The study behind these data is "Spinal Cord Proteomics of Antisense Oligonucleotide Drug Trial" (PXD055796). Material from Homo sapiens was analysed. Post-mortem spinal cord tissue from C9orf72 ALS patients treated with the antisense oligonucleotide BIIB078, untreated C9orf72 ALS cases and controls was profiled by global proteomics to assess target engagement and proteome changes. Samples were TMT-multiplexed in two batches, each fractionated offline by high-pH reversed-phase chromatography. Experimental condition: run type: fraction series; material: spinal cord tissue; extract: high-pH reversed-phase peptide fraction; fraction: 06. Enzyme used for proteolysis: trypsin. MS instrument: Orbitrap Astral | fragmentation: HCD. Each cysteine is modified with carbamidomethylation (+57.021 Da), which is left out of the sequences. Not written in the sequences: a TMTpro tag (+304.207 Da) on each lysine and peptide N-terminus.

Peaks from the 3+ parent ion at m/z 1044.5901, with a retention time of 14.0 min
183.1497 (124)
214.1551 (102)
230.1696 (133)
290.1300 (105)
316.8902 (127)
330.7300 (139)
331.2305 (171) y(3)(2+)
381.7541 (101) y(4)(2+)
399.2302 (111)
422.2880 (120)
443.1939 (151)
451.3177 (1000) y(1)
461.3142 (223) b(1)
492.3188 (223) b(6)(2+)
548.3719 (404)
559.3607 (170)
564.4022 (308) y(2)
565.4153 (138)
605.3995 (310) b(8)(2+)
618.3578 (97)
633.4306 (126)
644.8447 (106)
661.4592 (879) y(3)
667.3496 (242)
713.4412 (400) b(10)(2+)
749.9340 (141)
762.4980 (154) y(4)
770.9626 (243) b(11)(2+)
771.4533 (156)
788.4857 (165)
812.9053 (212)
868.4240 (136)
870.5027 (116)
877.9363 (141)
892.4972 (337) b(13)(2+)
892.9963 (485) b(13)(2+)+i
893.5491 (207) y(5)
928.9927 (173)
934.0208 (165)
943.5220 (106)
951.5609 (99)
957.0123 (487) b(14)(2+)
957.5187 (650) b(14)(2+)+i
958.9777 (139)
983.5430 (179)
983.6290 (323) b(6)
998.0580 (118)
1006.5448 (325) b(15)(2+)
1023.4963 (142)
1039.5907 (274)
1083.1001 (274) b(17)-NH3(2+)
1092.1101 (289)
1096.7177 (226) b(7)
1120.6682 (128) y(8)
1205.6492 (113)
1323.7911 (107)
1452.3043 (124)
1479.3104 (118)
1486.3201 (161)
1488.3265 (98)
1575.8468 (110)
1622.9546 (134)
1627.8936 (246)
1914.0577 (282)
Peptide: RPNVVLLLTDDQDEVLGGMTPLK
P(correct): 0.99
Theoretical neutral mass: 3130.7557 Da; Intensity explained: 53%; Cleavages seen: 14 of 22; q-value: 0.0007; From protein: N-acetylglucosamine-6-sulfatase (GNS, P15586); Residues: 46-68; Species: Homo sapiens; Precursor neutral mass: 3130.748 Da